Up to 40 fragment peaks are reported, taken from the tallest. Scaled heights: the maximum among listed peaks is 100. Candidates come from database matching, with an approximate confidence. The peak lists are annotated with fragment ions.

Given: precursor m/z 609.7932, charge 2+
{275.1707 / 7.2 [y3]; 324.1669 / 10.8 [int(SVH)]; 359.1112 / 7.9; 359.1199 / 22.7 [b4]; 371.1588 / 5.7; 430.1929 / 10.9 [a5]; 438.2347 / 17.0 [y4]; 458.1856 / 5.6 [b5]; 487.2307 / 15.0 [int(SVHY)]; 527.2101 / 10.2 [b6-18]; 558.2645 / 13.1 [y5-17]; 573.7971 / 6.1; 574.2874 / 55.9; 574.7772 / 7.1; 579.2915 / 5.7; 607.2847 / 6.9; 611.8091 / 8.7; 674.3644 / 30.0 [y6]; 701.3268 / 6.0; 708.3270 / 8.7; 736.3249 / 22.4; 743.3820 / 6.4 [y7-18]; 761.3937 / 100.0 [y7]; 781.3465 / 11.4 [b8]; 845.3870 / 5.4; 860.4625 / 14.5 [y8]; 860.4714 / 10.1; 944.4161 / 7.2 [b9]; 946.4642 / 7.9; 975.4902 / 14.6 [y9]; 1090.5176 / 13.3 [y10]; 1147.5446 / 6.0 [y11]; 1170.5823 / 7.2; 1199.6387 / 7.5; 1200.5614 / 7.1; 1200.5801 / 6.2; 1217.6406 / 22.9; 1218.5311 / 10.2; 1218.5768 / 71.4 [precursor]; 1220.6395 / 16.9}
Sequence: AGDN(deam)VSVHYAGK, very strong
Mods: deamidation on N4 | Elemental formula: C52H79N15O19 | Calculated monoisotopic mass: 1217.5677 Da | Cleavages seen: 8 of 11 | Precursor neutral mass: 1217.572 Da | Order not shown by the fragments: V7-H8, A10-K12

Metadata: The sample derives from Chryseobacterium nematophagum. Sample details: material: culture supernatant (secreted proteins); time: overnight culture; extract: TCA precipitation. The protein sample was treated with trypsin for digestion. The experiment used timsTOF HT as its mass spectrometer.